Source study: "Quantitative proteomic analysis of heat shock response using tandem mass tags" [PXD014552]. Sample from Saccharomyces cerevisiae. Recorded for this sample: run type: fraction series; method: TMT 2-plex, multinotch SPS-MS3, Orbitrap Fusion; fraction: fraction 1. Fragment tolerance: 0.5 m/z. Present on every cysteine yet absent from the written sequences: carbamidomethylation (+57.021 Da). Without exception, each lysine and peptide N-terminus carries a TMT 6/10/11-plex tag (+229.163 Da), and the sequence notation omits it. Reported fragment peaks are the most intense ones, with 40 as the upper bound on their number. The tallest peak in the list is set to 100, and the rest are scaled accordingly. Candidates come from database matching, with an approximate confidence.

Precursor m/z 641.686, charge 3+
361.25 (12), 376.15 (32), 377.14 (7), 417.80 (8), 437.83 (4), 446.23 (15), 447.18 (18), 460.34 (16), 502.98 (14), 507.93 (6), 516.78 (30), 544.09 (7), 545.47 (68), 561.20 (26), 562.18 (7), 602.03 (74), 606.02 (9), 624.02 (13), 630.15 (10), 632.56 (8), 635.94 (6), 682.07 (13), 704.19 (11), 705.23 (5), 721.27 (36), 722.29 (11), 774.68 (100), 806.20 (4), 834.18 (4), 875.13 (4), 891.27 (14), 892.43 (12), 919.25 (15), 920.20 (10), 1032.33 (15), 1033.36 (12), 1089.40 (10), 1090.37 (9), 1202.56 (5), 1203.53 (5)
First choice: FGGEEGLLGLCNAK (confidence 99%)
Modifications: only the fixed ones | Calculated monoisotopic mass: 1922.0337 Da | Intensity explained: 88% | Protein match: Putative aldehyde dehydrogenase-like protein YHR039C (MSC7, P38694) | Species: Saccharomyces cerevisiae | Residues whose order the peaks leave open: G2-G6
Peaks accounted for: {"361.25": "y4^2", "376.15": "y1", "377.14": "b1", "417.80": "y5^2", "446.23": "y6^2", "447.18": "y2", "460.34": "b7^2", "502.98": "y7^2", "516.78": "b8^2", "544.09": "y3-17", "545.47": "b9^2", "561.20": "y3", "562.18": "y3 iso1", "602.03": "b10^2", "682.07": "b11^2", "704.19": "y4-17", "705.23": "y4-17 iso1", "721.27": "y4", "722.29": "y4 iso1", "774.68": "b13^2", "806.20": "b6", "834.18": "y5", "891.27": "y6", "919.25": "b7", "920.20": "b7 iso1", "1032.33": "b8", "1089.40": "b9", "1090.37": "b9 iso1", "1202.56": "b10", "1203.53": "b10 iso1"}